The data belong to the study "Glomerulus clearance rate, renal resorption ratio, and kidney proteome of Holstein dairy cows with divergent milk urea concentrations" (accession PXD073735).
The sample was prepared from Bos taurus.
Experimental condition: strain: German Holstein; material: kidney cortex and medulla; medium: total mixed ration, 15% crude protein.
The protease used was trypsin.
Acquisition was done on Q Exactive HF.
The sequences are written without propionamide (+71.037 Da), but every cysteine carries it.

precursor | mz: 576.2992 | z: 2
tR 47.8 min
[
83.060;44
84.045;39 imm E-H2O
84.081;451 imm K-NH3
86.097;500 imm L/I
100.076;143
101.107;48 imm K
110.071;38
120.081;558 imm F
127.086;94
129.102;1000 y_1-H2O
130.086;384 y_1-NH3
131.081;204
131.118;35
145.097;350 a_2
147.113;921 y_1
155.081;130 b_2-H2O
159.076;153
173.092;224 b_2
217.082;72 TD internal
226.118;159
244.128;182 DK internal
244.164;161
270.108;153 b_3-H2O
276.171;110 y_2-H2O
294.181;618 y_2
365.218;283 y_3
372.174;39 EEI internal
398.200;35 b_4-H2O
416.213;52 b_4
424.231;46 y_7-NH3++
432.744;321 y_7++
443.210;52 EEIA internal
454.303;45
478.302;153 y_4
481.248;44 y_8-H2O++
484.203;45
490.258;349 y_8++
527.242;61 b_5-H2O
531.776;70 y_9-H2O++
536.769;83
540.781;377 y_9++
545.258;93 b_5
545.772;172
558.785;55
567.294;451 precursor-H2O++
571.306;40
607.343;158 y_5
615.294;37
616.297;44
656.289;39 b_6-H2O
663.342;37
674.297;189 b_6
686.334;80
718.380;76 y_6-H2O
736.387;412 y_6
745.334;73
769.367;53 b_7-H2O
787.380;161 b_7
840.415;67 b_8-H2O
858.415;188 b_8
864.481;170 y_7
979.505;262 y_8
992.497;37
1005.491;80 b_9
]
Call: ATDKEEIAFK
Chance of being right: 0.99
Other possibilities: none close
Chemical formula: C51H82N12O18 | Theoretical neutral mass: 1150.5870 Da | Precursor error: -2.7 ppm | Bonds covered: 9 of 9 | Taxon: Bos taurus | Precursor neutral mass: 1150.584 Da | Specificity: one end was not made by the enzyme | Residues the ladder does not order: none